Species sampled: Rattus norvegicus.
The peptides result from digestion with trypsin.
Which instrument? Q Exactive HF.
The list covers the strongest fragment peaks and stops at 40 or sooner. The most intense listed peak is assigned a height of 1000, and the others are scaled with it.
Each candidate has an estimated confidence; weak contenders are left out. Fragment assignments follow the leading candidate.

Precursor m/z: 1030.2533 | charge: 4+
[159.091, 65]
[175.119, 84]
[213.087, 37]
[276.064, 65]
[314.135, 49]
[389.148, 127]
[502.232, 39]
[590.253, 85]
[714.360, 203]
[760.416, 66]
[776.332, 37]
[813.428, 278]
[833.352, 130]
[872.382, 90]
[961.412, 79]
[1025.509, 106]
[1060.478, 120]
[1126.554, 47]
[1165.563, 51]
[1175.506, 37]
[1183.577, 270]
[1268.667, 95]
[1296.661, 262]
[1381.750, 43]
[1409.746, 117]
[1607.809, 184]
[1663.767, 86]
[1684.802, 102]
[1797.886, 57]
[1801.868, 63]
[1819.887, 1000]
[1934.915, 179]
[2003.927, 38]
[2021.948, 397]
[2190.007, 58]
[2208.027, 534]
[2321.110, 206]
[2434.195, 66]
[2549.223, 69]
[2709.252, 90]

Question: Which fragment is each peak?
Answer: 175.119 -> y1+ +R | 590.253 -> y5+ | 776.332 -> y6+ +W | 833.352 -> y7+ +G | 961.412 -> y8+ +Q | 1060.478 -> y9+ +V | 1175.506 -> y10+ +D | 1607.809 -> y11+ +K[TMTpro] | 1819.887 -> y13+ +PD | 1934.915 -> y14+ +D | 2021.948 -> y15+ +S | 2208.027 -> y16+ +W | 2321.110 -> y17+ +L | 2434.195 -> y18+ +L | 2549.223 -> y19+ +D | 2709.252 -> y20+ +C[Carbamidomethyl] | 714.360 -> b6+ | 813.428 -> b7+ +V | 1025.509 -> b9+ +PD | 1126.554 -> b10+ +T | 1183.577 -> b11+ +G | 1296.661 -> b12+ +L | 1409.746 -> b13+ +L | 1684.802 -> b15+ +C[Carbamidomethyl]D | 1797.886 -> b16+ +L | 1801.868 -> y13-H2O+ | 2003.927 -> y15-H2O+ | 2190.007 -> y16-H2O+ | 1165.563 -> b11-H2O+ | 1268.667 -> a12+ | 1381.750 -> a13+ | 213.087 -> PD internal | 276.064 -> C[Carbamidomethyl]D internal | 314.135 -> PTD internal | 389.148 -> LC[Carbamidomethyl]D internal | 502.232 -> LLC[Carbamidomethyl]D internal | 760.416 -> DPDK[TMTpro] internal | 159.091 -> imm. W

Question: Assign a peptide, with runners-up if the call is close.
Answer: IMRPTDVPDTGLLC[Carbamidomethyl]DLLWSDPDK[TMTpro]DVQGWGENDR, 99%

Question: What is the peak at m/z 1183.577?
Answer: m/z 1183.577 corresponds to b11+, i.e. the first 11 residues (IMRPTDVPDTG), charge 1+.

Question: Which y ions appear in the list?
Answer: y1, y5, y6, y7, y8, y9, y10, y11, y13, y14, y15, y16, y17, y18, y19 and y20.

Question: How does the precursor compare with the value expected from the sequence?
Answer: The theoretical value, m/z 1030.2534, yields a relative error of -0.1 ppm.